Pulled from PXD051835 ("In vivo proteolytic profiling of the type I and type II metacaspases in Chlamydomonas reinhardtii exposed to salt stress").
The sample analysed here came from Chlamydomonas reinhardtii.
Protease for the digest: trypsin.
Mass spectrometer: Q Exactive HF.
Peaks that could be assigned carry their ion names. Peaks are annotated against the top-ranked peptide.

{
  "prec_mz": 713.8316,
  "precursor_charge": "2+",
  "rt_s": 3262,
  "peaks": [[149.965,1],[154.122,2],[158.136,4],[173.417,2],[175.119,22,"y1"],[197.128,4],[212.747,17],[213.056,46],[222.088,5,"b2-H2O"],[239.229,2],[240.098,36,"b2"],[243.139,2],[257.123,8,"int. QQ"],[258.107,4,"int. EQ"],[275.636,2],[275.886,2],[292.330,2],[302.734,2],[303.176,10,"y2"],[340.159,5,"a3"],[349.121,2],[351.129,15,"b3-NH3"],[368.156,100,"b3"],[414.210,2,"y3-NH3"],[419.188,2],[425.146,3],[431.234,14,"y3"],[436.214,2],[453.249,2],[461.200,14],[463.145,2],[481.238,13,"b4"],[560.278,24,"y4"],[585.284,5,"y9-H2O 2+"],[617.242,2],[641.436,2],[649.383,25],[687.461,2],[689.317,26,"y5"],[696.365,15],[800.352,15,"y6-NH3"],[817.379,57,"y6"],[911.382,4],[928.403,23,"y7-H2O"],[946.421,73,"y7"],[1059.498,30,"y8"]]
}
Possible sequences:
- [-17.0265]-QQQLEQEEQQR | 99%
Molecular formula: C57H91N19O24
Mass error: +0.1 ppm
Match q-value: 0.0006
Taxon: Chlamydomonas reinhardtii
Residues the ladder does not order: Q1-Q2